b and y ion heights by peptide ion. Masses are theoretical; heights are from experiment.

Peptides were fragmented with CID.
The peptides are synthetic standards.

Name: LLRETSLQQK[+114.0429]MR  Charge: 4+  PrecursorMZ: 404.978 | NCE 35
175.119 5 y1
227.175 4 b2
256.663 2 b4++
274.652 2 y3++
306.159 35 y2
307.187 9 b5++
335.515 1 y7+++
338.682 3 y4++
350.703 4 b6++
369.198 2 y8+++
383.277 3 b3
407.245 1 b7++
437.917 15 b10+++
459.253 15 y6++
464.246 47 y10+++
471.274 12 b8++
481.598 2 b11+++
501.940 100 y11+++
512.319 2 b4
535.304 5 b9++
548.297 13 y3
553.293 2 y8++
613.367 2 b5
656.373 2 b10++
676.356 8 y4
700.399 7 b6
813.483 2 b7

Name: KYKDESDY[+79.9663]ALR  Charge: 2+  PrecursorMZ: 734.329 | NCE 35
288.203 4 y2
292.166 16 b2
359.240 6 y3
402.668 3 y6++
420.261 17 b3
535.287 18 b4
588.750 46 y9++
590.732 4 b9++
602.270 75 y4
647.274 11 b10++
664.330 13 b5
670.282 100 y10++
717.297 43 y5
751.362 3 b6
804.329 36 y6
866.389 57 b7
933.371 33 y7
1048.398 75 y8
1109.419 2 b8
1176.493 22 y9
1180.456 6 b9
1293.540 15 b10
1339.557 14 y10

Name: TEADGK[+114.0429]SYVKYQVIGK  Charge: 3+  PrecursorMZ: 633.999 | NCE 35
204.134 2 y2
231.098 15 b2
302.135 3 b3
416.287 1 y4
417.162 2 b4
418.255 1 y7++
467.790 2 y8++
533.246 2 b9++
544.345 2 y5
549.321 2 y9++
592.837 3 y10++
597.293 2 b10++
707.409 4 y6
713.906 3 y11++
716.321 1 b6
742.854 28 b12++
792.389 3 b13++
799.930 17 y13++
835.504 100 y7
848.931 2 b14++
877.441 2 b15++
899.970 5 y15++
1065.485 1 b9

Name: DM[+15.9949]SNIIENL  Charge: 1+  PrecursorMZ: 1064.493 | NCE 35
375.187 2 y3
464.145 11 b4
488.271 7 y4
577.229 94 b5
601.356 7 y5
690.313 97 b6
715.398 7 y6
802.430 65 y7
819.355 100 b7
933.398 96 b8
949.466 12 y8

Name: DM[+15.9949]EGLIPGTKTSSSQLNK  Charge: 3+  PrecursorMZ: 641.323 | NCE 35
263.070 8 b2
374.240 2 y3
392.112 6 b3
449.134 2 b4
496.772 1 y9++
562.218 9 b5
575.807 2 y11++
580.287 1 b11++
589.330 1 y5
623.803 7 b12++
624.333 100 y12++
675.302 12 b6
676.362 6 y6
680.875 38 y13++
737.417 11 y14++
763.394 2 y7
765.928 58 y15++
772.355 1 b7
774.864 1 b15++
830.449 88 y16++
831.406 17 b16++
864.442 3 y8
888.428 2 b17++

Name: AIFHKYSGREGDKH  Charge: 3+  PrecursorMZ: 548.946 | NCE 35
156.077 3 y1
284.172 3 y2
469.256 2 b4
524.744 3 y9++
530.788 4 b9++
588.791 4 y10++
595.309 1 b10++
597.351 2 b5
657.321 6 y11++
681.333 39 b12++
730.855 9 y12++
745.381 100 b13++
760.414 1 b6

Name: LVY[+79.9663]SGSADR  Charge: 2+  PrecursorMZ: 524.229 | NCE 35
175.119 4 y1
213.160 21 b2
290.146 2 y2
361.183 3 y3
448.215 5 y4
456.189 27 b3
467.687 34 y8++
505.237 14 y5
543.221 5 b4
592.269 35 y6
600.243 1 b5
835.298 100 y7
873.339 4 b8
934.367 5 y8

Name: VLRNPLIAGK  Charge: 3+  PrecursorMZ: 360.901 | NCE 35
185.134 3 b3++
194.631 3 y4++
204.134 3 y2
213.160 2 b2
275.171 22 y3
290.682 25 b5++
299.700 7 y6++
347.224 62 b6++
388.255 100 y4
403.766 11 b7++
434.772 17 y8++
439.285 3 b8++
483.304 4 b4
491.314 7 y9++
501.340 1 y5
693.441 5 b6

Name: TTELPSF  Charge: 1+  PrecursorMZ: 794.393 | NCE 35
253.118 4 y2
332.145 7 b3
350.171 100 y3
445.229 14 b4
463.255 9 y4
542.282 4 b5
592.298 3 y5
629.314 8 b6

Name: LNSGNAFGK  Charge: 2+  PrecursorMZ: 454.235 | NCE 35
147.113 1 y1
204.134 8 y2
211.624 12 y4++
228.134 39 b2
315.166 7 b3
340.672 3 y7++
351.203 9 y3
397.693 3 y8++
422.240 12 y4
536.283 3 y5
557.268 1 b6
593.304 17 y6
680.336 100 y7
704.336 2 b7
761.358 1 b8
794.379 12 y8

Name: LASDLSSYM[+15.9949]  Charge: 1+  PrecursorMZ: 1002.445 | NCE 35
329.117 12 y2
387.187 5 b4
416.149 9 y3
500.271 10 b5
503.181 31 y4
587.304 17 b6
616.265 17 y5
674.336 21 b7
731.292 17 y6
818.324 35 y7
837.399 100 b8
889.361 2 y8